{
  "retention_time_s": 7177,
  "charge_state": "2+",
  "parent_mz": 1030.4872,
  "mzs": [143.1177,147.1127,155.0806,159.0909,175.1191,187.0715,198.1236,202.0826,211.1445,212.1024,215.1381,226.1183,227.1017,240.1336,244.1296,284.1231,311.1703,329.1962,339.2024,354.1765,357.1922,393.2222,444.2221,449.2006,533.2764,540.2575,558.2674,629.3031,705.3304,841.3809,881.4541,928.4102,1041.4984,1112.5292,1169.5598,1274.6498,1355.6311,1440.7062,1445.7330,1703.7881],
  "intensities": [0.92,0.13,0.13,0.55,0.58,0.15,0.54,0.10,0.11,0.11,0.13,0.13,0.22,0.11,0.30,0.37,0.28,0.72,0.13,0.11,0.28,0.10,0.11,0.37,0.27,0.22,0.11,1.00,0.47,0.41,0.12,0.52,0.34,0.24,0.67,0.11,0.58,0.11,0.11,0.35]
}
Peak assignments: 629.3031: y_5, 143.1177: a_1, 329.1962: a_2, 1169.5598: y_11, 1355.6311: y_12, 175.1191: y_1, 159.0909: immonium W, 928.4102: y_8, 705.3304: b_5, 841.3809: y_7, 1703.7881: y_15, 1041.4984: y_9, 357.1922: b_2, 1112.5292: y_10, 540.2575: b_4-H2O, 444.2221: b_3, 558.2674: b_4, 202.0826: int(SN)
Possible peptides:
1. (+57.02)-LWSNFWGALSPDGYYAR - 0.75
Observed mass: 2058.960 Da

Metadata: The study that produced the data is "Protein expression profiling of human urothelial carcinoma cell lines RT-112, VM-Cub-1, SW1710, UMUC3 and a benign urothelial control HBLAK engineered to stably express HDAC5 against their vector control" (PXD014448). Sample origin: Homo sapiens. The study examines how stable lentiviral overexpression of HDAC5 changes the proteome of four urothelial carcinoma cell lines (RT112, VM-Cub-1, SW1710, UM-UC-3), each compared with its vector-only control. A benign immortalized urothelial cell line (HBLAK) with vector only was included as a non-cancerous reference. Sample conditions: strain: UM-UC-3; material: cultured cells; genotype: HDAC5 overexpression (lentiviral); health: urothelial carcinoma; medium: DMEM GlutaMAX with 10% fetal calf serum. Cleavage enzyme: trypsin. Instrument and fragmentation method: Q Exactive, HCD.